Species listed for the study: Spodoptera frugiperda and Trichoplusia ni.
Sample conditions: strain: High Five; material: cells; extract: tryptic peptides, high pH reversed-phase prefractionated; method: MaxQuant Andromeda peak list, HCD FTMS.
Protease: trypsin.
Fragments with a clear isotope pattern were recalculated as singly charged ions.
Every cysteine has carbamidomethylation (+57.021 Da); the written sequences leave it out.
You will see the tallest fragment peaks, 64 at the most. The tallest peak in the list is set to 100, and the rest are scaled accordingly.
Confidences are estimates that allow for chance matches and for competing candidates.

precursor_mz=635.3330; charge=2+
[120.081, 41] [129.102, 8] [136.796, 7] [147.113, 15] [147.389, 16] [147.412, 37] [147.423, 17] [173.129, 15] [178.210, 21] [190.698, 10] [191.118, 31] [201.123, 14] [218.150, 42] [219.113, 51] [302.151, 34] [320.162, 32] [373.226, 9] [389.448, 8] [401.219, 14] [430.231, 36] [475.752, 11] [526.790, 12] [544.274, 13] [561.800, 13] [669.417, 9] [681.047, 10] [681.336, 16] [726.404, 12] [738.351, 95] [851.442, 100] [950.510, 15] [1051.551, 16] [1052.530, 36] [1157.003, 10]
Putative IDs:
#1 FATVIGHNPDAK - very high, 99%
Modified residues: none
Calculated monoisotopic mass: 1268.6513 Da
Bond coverage: 10 of 11
Neutral mass: 1268.651 Da
Stretches of unproven order: P9-D10
Ions assigned: 120.081 immonium F; 129.102 y1-H2O+; 147.113 y1+; 191.118 a2+; 201.123 y2-NH3+; 218.150 y2+; 219.113 b2+; 302.151 b3-H2O+; 320.162 b3+; 401.219 b4-H2O+; 430.231 y4+; 475.752 y9++; 544.274 y5+; 561.800 y11++; 681.336 y6+; 726.404 b7+; 738.351 y7+; 851.442 y8+; 950.510 y9+; 1051.551 y10+; 1052.530 b10+